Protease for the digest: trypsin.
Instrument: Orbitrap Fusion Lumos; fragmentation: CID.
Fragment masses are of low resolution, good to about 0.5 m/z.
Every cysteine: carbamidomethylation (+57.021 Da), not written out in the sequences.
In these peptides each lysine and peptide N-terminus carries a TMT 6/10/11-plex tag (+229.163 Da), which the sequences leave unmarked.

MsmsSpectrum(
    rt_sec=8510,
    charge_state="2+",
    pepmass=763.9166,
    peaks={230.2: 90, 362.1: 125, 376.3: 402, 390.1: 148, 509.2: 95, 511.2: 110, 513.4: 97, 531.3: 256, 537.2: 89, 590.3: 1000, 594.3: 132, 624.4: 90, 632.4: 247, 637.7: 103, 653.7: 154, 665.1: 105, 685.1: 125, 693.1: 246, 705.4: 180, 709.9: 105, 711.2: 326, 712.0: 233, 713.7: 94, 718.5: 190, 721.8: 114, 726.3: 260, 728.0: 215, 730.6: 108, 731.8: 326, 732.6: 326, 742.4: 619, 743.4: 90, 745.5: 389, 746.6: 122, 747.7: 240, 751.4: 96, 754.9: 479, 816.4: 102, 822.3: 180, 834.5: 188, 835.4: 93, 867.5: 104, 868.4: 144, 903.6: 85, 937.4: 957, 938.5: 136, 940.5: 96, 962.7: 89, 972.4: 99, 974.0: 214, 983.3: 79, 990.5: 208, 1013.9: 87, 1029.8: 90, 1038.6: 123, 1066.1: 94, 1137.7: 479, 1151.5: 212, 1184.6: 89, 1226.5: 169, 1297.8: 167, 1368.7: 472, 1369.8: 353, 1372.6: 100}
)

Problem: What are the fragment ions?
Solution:
- y(1), 376.3
- y(3), 590.3
- y(4), 705.4
- y(5), 834.5
- y(7), 990.5
- y(8), 1137.7
- b(1), 390.1
- b(2), 537.2
- b(3), 594.3
- b(5), 822.3
- b(6), 937.4
- b(7), 1038.6
- b(8), 1151.5
- y(5)-H2O, 816.4
- a(1), 362.1
- a(2), 509.2
- precursor-H2O(2+), 754.9
- y(5) 13C, 835.4
- b(6) 13C, 938.5

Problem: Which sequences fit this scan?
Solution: CFGVEDTLK (prob. 0.99)

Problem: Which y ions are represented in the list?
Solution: y1, y3, y4, y5, y7 and y8.

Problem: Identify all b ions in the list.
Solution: b1, b2, b3, b5, b6, b7 and b8.

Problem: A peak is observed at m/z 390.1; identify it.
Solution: The peak at m/z 390.1 belongs to b(1), i.e. the first residue (C), charge 1+.